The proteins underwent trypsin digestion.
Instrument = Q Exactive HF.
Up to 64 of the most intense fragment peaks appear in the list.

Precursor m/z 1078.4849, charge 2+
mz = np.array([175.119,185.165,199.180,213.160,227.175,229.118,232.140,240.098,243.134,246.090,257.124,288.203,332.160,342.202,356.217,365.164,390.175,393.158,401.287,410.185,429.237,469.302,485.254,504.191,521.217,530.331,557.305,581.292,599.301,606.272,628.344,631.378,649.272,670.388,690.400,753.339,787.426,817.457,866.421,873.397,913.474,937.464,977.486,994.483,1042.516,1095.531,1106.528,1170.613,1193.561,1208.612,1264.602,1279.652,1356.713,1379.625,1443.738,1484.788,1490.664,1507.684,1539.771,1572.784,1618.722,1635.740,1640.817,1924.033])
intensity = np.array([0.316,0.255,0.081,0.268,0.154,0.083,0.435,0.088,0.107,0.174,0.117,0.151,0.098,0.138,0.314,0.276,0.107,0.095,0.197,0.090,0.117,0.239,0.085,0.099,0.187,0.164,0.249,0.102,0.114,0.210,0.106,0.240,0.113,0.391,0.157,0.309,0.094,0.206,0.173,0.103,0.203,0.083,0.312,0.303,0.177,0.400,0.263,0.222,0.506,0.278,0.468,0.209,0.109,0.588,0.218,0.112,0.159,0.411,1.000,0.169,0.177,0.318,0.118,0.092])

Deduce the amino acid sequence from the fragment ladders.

The 2+ precursor ion, m/z 1078.4849, has neutral mass 2154.955 Da.

The y ions, taken from the C-terminus, build up from water plus a proton (19.018):
y1 175.119: +156.101 = R
y2 288.203: +113.084 = L/I
y3 401.287: +113.084 = L/I
y4 530.331: +129.044 = E
y5 631.378: +101.047 = T
y6 817.457: +186.079 = W
y7 977.486: +160.029 = C(+57.02)
y8 1106.528: +129.042 = E
y9 1193.561: +87.033 = S
y10 1264.602: +71.041 = A
y11 1379.625: +115.023 = D
y12 1507.684: +128.059 = Q
y13 1635.740: +128.056 = Q
Going from the last y ion to the whole peptide (MH+): 520.22 = an unread stretch

Start at 1.007 (a proton) and follow the b series from the N-terminus:
b? 246.090: +245.083 = a gap that fits M + N (order open)
b? 393.158: +147.068 = F
b? 521.217: +128.059 = Q
b? 649.272: +128.055 = Q

These singly charged ions give only part of the sequence: [245.083 Da]FQQQDASEC[Carbamidomethyl]WTELLR. Each L may be isoleucine.

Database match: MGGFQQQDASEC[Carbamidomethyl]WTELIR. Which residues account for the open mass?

245.083 = MGG (calculated 245.083)
Calculated mass 2154.946 Da; observed 2154.955 Da.

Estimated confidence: 99%
What each peak is:
mz,ion
175.119,y1 +R
288.203,y2 +I
401.287,y3 +L
530.331,y4 +E
631.378,y5 +T
817.457,y6 +W
977.486,y7 +C[Carbamidomethyl]
1106.528,y8 +E
1193.561,y9 +S
1264.602,y10 +A
1379.625,y11 +D
1507.684,y12 +Q
1635.740,y13 +Q
246.090,b3 +MGG
393.158,b4 +F
521.217,b5 +Q
649.272,b6 +Q
1490.664,y12-NH3
1618.722,y13-NH3
873.397,y14-H2O++
504.191,b5-NH3
365.164,a4
356.217,internal-ELI
390.175,internal-GGFQ
Probably mixed in: LVESSTPYALTGAIFSQDEK (2+), giving b2 213.160, b3 342.202, b4 429.237, y5 606.272, y6 753.339, y7 866.421, y8 937.464, y9 994.483, y10 1095.531, y11 1208.612, y12 1279.652, y14 1539.771, y15 1640.817